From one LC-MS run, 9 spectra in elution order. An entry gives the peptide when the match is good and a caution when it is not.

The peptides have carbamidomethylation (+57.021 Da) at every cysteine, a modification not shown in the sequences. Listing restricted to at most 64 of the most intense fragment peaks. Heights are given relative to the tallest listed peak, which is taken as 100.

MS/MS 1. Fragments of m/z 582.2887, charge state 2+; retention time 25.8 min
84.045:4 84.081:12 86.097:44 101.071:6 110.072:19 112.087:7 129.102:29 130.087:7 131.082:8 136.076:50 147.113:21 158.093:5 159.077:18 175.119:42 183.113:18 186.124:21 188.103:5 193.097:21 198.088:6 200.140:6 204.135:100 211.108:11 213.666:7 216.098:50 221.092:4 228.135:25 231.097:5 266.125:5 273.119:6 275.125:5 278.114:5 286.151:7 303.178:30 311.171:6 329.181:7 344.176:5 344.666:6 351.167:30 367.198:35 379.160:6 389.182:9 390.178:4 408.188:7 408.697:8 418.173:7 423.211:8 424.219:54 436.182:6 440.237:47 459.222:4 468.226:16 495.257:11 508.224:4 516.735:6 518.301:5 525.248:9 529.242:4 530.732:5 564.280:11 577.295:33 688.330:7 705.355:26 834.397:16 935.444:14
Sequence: LNTEQHHQR with an M+1 precursor, probability 0.99
Share of listed intensity explained: 41%
Neutral mass: 1162.563 Da (M+1 peak)
Fragment assignments: 175.119 y1, 303.178 y2, 440.237 y3, 577.295 y4, 705.355 y5, 834.397 y6, 935.444 y7, 468.226 y7^2, 525.248 y8^2, 228.135 b2, 329.181 b3, 158.093 y1-NH3, 286.151 y2-NH3, 423.211 y3-NH3, 688.330 y5-NH3, 344.666 y5-NH3^2, 408.697 y6-H2O^2, 459.222 y7-H2O^2, 516.735 y8-NH3^2, 211.108 b2-NH3, 311.171 b3-H2O, 200.140 a2, 84.045 Imm-E-H2O, 86.097 Imm-L/I, 101.071 Imm-Q, 110.072 Imm-H, 112.087 Imm-R-NH3

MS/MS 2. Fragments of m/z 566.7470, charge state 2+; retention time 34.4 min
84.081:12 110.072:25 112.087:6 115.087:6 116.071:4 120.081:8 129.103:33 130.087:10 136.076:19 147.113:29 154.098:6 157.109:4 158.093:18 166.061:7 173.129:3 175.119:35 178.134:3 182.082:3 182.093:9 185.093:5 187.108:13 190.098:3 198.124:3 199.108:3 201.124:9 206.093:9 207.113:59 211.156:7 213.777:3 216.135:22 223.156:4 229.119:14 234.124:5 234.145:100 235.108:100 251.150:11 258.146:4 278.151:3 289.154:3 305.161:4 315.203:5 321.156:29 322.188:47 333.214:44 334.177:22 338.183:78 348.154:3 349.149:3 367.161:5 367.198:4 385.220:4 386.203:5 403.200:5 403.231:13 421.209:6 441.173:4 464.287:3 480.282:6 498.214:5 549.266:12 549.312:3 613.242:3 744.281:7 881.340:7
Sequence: LHHMDCYR with an M+1 precursor, probability 0.99
Share of listed intensity explained: 27%
Neutral mass: 1131.479 Da (M+1 peak)
Fragment assignments: 175.119 y1, 338.183 y2, 498.214 y3, 613.242 y4, 744.281 y5, 881.340 y6, 441.173 y6^2, 251.150 b2, 157.109 y1-H2O, 158.093 y1-NH3, 321.156 y2-NH3, 223.156 a2, 110.072 Imm-H, 112.087 Imm-R-NH3, 136.076 Imm-Y

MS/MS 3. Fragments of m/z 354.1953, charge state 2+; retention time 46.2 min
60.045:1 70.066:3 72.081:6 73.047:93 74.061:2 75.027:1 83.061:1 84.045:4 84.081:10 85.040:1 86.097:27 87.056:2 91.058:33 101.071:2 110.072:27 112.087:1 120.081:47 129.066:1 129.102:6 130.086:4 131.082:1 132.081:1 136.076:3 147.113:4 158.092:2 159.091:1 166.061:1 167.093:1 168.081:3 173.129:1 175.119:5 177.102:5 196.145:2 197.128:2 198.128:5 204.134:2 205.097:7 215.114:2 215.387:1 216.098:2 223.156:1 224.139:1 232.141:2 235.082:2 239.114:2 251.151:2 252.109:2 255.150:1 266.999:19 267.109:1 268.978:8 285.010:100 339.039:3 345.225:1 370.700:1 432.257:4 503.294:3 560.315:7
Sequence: FGATVGR, probability 0.40; else FGASIGR, probability 0.30
Neutral mass: 706.376 Da
Fragment assignments for the first candidate: 175.119 y1, 232.141 y2, 432.257 y4, 503.294 y5, 560.315 y6, 205.097 b2, 158.092 y1-NH3, 215.114 y2-NH3, 177.102 a2, 72.081 Imm-V, 74.061 Imm-T, 112.087 Imm-R-NH3, 120.081 Imm-F

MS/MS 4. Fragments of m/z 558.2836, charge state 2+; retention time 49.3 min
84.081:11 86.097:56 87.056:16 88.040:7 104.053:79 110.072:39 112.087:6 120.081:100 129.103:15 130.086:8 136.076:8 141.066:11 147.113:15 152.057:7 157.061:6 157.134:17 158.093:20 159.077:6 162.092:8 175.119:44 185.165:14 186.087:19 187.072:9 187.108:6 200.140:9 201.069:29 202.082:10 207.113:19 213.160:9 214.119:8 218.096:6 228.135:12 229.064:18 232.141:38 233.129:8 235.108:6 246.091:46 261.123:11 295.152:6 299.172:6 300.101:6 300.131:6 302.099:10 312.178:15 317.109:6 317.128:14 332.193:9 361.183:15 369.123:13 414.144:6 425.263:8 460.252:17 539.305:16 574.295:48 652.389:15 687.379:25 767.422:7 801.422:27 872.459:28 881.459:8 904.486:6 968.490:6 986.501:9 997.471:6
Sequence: FSNDLNIHR, probability 0.99
Share of listed intensity explained: 37%
Neutral mass: 1114.553 Da
Specificity: one end was not made by the enzyme
Fragment assignments: 175.119 y1, 312.178 y2, 425.263 y3, 539.305 y4, 652.389 y5, 767.422 y6, 881.459 y7, 968.490 y8, 235.108 b2, 158.093 y1-NH3, 295.152 y2-NH3, 207.113 a2, 317.109 int SND, 86.097 Imm-L/I, 87.056 Imm-N, 88.040 Imm-D, 110.072 Imm-H, 112.087 Imm-R-NH3, 120.081 Imm-F

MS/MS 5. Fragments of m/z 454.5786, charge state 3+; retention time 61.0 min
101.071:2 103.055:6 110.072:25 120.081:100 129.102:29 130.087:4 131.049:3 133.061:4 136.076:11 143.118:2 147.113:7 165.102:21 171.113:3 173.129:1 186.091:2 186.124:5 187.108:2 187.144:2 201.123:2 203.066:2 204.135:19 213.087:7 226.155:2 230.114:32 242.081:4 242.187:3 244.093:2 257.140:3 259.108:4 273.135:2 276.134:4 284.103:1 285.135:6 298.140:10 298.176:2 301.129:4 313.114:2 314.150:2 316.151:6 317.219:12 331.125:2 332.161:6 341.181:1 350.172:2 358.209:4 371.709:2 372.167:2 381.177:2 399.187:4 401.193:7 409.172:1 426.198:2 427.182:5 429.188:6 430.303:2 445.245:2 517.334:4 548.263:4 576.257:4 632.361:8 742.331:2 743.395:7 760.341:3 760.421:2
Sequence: IGAYHFTTIKPN, probability 0.30
Neutral mass: 1360.714 Da
Fragment assignments: 133.061 y1, 230.114 y2, 358.209 y3, 171.113 b2, 213.087 y2-NH3, 341.181 y3-NH3, 143.118 a2, 226.155 int KP, 242.187 int IK, 257.140 int HF-CO, 273.135 int YH-CO, 285.135 int HF, 301.129 int YH, 332.161 int FTT-H2O, 350.172 int FTT, 372.167 int AYH, 429.188 int GAYH, 110.072 Imm-H, 120.081 Imm-F, 136.076 Imm-Y

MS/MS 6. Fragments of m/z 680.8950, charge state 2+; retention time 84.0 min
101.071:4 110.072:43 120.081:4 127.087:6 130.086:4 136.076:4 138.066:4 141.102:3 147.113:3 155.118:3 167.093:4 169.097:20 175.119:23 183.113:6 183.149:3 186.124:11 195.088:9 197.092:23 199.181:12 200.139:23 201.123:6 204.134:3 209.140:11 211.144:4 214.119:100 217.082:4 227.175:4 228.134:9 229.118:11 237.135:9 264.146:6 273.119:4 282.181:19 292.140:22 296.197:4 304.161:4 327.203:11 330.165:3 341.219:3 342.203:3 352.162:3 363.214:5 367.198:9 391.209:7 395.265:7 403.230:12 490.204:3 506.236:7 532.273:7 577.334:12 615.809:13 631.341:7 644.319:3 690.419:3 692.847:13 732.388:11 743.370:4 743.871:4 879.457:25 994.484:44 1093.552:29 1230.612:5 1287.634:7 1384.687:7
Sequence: TTQNLIIPIYGK, probability 0.60
Neutral mass: 1359.775 Da
Fragment assignments: 147.113 y1, 204.134 y2, 367.198 y3, 577.334 y5, 690.419 y6, 130.086 y1-NH3, 186.124 y2-H2O, 101.071 Imm-Q, 136.076 Imm-Y

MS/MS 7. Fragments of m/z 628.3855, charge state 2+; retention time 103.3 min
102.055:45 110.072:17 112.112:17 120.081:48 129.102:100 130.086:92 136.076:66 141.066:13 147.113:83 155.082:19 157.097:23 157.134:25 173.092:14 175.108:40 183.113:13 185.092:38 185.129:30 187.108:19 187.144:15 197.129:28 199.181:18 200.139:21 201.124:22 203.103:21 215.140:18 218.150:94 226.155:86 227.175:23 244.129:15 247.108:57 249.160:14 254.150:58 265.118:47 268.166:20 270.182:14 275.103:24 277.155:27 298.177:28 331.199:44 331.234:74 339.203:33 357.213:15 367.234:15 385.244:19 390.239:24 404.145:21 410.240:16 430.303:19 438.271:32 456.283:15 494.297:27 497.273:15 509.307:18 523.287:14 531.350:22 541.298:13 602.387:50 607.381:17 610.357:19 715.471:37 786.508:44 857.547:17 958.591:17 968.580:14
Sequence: TT[Dehydrated]LTAAIATVLAK, probability 0.35; else T[Dehydrated]TLTAAIATVLAK, probability 0.25; else TTLT[Dehydrated]AAIATVLAK, probability 0.20
Protein match: Elongation factor Tu (tuf, P64028)
Neutral mass: 1254.756 Da
Fragment assignments for the first candidate: 147.113 y1, 218.150 y2, 331.234 y3, 430.303 y4, 531.350 y5, 602.387 y6, 715.471 y7, 786.508 y8, 857.547 y9, 958.591 y10, 185.092 b2, 298.177 b3, 541.298 b6, 129.102 y1-H2O, 130.086 y1-NH3, 200.139 y2-H2O, 201.124 y2-NH3, 385.244 y8-NH3^2, 523.287 b6-H2O, 157.097 a2, 270.182 a3, 244.129 int TAA, 357.213 int LTAA

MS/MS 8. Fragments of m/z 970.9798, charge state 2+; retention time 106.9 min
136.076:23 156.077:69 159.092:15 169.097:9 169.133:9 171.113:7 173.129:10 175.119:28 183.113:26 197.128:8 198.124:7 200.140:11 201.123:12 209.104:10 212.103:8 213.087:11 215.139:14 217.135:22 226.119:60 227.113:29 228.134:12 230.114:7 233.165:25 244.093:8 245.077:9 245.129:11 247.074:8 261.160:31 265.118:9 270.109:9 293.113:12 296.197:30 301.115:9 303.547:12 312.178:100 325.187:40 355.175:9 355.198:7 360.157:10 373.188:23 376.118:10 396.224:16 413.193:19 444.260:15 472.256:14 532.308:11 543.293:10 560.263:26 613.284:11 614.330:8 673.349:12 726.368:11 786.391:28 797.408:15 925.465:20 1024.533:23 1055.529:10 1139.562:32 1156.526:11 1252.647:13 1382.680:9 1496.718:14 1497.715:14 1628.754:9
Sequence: VTLMDEIDVQALWDHR, probability 0.99
Share of listed intensity explained: 35%
Neutral mass: 1939.945 Da
Specificity: one end was not made by the enzyme
Fragment assignments: 175.119 y1, 312.178 y2, 613.284 y4, 726.368 y5, 797.408 y6, 925.465 y7, 1024.533 y8, 1139.562 y9, 1252.647 y10, 1496.718 y12, 201.123 b2, 183.113 b2-H2O, 296.197 b3-H2O, 173.129 a2, 360.157 int LMD, 376.118 int MDE, 159.092 Imm-W, 1497.715 y12 isotope

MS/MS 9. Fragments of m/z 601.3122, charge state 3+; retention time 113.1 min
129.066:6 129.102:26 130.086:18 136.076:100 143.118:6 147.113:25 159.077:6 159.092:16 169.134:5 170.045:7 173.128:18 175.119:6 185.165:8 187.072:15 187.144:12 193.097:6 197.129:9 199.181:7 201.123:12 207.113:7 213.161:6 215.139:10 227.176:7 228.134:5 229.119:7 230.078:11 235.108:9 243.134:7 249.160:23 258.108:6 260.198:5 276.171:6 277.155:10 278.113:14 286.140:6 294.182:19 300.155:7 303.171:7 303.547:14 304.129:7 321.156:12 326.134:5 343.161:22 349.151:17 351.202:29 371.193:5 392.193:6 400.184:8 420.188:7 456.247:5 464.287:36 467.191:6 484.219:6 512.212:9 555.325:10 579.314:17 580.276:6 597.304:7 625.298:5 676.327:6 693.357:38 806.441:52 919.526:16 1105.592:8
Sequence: IYAGGYAGEILNDLGFK with an M+1 precursor, probability 0.99
Share of listed intensity explained: 76%
Neutral mass: 1800.915 Da (M+1 peak)
Fragment assignments: 147.113 y1, 294.182 y2, 351.202 y3, 464.287 y4, 579.314 y5, 693.357 y6, 806.441 y7, 919.526 y8, 1105.592 y10, 277.155 b2, 625.298 b6, 129.102 y1-H2O, 130.086 y1-NH3, 276.171 y2-H2O, 676.327 y6-NH3, 249.160 a2, 597.304 a6, 129.066 int AG, 159.077 int GE-CO, 187.072 int GE, 199.181 int IL-CO, 201.123 int DL-CO, 207.113 int YA-CO, 215.139 int EI-CO, 227.176 int IL, 228.134 int LN, 229.119 int DL, 230.078 int ND, 235.108 int YA, 243.134 int EI, 258.108 int AGE, 278.113 int GGY, 286.140 int DLG, 300.155 int GEI, 343.161 int LND, 349.151 int YAGG, 371.193 int AGEI, 400.184 int NDLG, 456.247 int ILND, 136.076 Imm-Y

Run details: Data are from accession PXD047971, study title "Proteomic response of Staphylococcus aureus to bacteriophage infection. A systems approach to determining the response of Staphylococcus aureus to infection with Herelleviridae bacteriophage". Sample from Staphylococcus aureus. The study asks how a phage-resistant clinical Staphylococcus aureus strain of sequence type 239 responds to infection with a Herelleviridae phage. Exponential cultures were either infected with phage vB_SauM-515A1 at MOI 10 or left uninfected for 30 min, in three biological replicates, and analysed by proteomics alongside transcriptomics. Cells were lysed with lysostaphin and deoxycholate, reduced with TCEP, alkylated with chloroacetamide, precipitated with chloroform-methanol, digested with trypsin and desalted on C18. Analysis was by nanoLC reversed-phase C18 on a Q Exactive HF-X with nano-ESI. Recorded for this sample: strain: SA191REV (sequence type 239); material: cells; medium: LB. The proteins were cleaved with trypsin.